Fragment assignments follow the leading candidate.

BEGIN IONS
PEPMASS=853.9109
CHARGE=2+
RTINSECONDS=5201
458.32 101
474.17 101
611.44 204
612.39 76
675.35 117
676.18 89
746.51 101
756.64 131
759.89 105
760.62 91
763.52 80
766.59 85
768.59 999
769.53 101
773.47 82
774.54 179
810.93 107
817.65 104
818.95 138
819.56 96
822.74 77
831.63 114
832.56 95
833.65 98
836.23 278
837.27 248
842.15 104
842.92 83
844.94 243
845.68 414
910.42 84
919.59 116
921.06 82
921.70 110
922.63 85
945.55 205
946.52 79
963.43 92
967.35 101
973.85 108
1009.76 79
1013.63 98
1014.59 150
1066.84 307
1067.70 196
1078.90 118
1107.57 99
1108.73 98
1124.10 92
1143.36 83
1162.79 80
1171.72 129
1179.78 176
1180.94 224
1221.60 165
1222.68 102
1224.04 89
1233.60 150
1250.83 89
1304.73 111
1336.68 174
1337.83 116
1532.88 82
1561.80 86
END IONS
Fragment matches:
458.32 → a4
611.44 → y5
612.39 → y5 13C
774.54 → y6
844.94 → p-H2O^2+
1107.57 → y9
1221.60 → y10
1222.68 → y10 13C
1233.60 → b10
1304.73 → b11
1336.68 → y11
1337.83 → y11 13C
1532.88 → b13
Proposed peptide: (cam)-LSIDNGEFYHAIDR, moderate, 70%; else another sequence or form, very low, 30%

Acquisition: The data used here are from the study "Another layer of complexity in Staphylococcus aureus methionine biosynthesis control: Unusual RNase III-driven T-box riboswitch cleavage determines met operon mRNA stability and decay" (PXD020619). This sample is of Staphylococcus aureus subsp. aureus str. Newman origin. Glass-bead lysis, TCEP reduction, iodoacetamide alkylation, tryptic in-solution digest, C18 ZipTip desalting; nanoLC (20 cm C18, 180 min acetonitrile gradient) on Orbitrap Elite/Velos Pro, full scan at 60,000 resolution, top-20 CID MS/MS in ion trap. Conditions of this sample: strain: Newman; material: cells; medium: chemically defined medium without methionine; treatment: methionine addition after methionine deprivation; dose: 10 mM methionine; time: 240 min after methionine addition; method: Orbitrap Elite, label-free. The peptides result from digestion with trypsin. Spectra were acquired by CID fragmentation. MS2 resolution: low (0.5 m/z tolerance).